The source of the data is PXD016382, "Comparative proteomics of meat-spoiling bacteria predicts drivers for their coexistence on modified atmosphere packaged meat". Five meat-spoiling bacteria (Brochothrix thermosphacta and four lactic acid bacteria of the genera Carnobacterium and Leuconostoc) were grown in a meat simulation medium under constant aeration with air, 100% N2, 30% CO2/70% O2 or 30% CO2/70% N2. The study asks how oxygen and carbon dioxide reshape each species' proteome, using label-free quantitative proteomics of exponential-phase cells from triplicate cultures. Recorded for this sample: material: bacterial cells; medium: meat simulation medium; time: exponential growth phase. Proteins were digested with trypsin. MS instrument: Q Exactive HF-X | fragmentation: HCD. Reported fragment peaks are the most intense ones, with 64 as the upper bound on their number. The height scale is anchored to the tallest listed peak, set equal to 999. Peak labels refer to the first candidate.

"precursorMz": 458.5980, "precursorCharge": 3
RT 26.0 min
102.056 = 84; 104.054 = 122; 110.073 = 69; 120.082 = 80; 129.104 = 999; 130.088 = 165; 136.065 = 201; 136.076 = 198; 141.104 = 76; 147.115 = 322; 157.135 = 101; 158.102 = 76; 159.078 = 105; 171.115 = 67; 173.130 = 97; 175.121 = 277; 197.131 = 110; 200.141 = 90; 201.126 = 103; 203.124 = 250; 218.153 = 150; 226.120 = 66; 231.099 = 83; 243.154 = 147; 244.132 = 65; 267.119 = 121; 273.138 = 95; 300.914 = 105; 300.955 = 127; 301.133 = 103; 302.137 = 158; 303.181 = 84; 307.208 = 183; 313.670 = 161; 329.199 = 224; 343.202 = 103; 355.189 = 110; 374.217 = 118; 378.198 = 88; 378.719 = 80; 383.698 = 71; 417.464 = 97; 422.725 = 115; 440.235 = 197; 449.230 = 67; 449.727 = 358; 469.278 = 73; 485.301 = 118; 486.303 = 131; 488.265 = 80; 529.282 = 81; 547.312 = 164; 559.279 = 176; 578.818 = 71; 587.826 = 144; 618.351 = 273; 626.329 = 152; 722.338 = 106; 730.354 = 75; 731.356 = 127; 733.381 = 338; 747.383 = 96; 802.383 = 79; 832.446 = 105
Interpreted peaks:
* 147.115 = y1 +K
* 547.312 = y5
* 618.351 = y6 +A
* 733.381 = y7 +D
* 832.446 = y8 +V
* 587.826 = y11++ +DKV
* 200.141 = b2 +AK
* 378.719 = b7++
* 529.282 = b10++ +ATE
* 129.104 = y1-H2O
* 130.088 = y1-NH3
* 578.818 = y11-H2O++
* 102.056 = Imm-E
ID: AKDKVVDATEAVK
Assignment confidence: 0.95
Not ruled out: nothing close
Modifications: none; Monoisotopic mass: 1372.7562 Da; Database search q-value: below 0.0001; Measured neutral mass: 1372.772 Da